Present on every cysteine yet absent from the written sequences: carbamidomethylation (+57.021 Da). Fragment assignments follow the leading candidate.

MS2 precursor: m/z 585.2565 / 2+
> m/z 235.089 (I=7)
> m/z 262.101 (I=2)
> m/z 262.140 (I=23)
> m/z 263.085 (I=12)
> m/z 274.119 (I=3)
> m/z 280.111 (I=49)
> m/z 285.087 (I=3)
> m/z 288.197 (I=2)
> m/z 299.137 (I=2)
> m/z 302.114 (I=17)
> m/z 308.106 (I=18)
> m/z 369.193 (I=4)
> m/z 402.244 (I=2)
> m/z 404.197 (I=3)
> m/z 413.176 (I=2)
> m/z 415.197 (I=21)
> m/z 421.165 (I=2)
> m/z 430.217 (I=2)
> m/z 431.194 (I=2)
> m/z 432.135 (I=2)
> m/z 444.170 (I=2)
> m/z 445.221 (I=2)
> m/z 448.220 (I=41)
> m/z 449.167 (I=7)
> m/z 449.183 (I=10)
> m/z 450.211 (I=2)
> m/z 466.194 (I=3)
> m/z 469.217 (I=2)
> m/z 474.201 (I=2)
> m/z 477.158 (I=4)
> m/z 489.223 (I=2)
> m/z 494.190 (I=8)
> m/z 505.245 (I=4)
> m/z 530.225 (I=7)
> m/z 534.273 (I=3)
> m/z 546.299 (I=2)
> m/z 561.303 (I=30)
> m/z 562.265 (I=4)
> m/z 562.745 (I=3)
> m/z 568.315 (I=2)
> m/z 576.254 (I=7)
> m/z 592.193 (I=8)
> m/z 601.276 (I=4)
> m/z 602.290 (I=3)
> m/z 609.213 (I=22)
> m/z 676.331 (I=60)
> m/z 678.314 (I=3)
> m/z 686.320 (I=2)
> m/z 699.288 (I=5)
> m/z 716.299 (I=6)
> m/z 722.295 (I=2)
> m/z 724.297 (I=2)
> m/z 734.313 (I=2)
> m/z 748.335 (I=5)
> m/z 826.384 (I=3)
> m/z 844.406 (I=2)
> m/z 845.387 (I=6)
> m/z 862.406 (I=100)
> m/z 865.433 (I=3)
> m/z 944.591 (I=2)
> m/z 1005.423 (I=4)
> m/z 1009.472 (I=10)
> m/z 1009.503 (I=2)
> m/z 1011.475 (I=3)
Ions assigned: 262.140 = y2; 448.220 = y3; 561.303 = y4; 676.331 = y5; 862.406 = y6; 1009.472 = y7; 505.245 = y7^2; 308.106 = b2; 494.190 = b3; 609.213 = b4; 722.295 = b5; 431.194 = y3-NH3; 844.406 = y6-H2O; 845.387 = y6-NH3; 280.111 = a2; 466.194 = a3; 576.254 = prec-H2O^2; 274.119 = int. WD-CO; 302.114 = int. WD; 415.197 = int. WDI; 449.183 = int. FWD; 530.225 = int. DIWD; 562.265 = int. FWDI; 601.276 = int. WDIW
Best match: CFWDIWDK
How sure: 99%
Precursor mass error: -2.3 ppm | Explained intensity: 77% | Backbone bonds with an ion: 6 of 7 | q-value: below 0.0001 | Measured neutral mass: 1168.498 Da | Order not fixed by the main ion series: D7-K8

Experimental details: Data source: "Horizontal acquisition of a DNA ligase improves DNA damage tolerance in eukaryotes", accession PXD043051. Taxonomy: Adineta vaga. Recorded for this sample: material: whole animal soluble protein extract. Digested with trypsin. Acquisition was done on timsTOF Pro.